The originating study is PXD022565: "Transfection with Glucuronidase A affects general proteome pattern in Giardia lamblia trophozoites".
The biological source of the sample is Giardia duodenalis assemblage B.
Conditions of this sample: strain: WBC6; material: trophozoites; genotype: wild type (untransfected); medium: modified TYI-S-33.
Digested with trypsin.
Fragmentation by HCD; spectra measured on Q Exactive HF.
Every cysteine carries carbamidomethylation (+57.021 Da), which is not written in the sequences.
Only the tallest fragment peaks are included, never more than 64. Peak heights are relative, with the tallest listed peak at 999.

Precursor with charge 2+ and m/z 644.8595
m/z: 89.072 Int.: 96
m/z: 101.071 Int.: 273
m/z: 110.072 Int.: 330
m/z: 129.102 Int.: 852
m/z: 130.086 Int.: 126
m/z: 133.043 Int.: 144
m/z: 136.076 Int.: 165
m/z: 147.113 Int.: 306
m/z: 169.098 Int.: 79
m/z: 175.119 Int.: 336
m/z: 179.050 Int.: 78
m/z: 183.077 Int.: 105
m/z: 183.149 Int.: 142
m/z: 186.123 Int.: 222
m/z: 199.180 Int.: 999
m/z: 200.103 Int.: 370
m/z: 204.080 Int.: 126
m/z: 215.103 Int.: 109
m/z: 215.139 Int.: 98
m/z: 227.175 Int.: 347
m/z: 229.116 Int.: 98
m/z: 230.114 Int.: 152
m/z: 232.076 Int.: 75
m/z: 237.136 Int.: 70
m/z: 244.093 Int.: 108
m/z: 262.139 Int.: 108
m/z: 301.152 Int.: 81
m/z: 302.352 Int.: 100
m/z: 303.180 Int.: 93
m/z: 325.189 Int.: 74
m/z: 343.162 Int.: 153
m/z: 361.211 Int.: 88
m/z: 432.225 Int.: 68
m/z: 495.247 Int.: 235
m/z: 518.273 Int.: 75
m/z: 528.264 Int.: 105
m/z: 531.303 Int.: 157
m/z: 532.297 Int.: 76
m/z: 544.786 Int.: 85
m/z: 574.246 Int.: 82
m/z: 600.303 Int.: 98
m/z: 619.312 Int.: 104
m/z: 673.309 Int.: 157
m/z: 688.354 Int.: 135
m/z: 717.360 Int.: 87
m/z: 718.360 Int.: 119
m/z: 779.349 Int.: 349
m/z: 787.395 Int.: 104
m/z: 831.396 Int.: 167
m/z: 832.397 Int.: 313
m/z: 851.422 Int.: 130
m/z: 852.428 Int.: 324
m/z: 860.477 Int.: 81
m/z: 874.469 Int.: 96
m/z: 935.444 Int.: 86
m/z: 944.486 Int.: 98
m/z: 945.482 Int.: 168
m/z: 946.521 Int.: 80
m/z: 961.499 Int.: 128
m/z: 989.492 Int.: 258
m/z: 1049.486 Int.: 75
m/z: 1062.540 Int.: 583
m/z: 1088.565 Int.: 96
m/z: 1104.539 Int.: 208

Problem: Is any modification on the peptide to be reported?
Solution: Negative.

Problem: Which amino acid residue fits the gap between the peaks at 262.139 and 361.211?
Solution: The gap comes to 99.072. The residue that fits is valine (V), residue mass 99.068.

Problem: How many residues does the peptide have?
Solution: 12 residues long.

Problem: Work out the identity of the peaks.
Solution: 147.113: y1 +K, 262.139: y2 +D, 361.211: y3 +V, 531.303: y5 +AV, 874.469: y8 +NTQ, 961.499: y9 +S, 1062.540: y10 +T, 227.175: b2 +II, 129.102: y1-18, 130.086: y1-17, 944.486: y9-17, 199.180: a2, 301.152: internal-TQA, 101.071: Imm-Q

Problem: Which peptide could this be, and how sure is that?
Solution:
  IITSNTQAVVDK (99%)

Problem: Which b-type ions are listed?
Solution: b2.

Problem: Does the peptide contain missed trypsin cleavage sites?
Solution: There are none.

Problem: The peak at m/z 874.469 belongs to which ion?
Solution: m/z 874.469: y8, the last 8 residues (NTQAVVDK), charge 1+.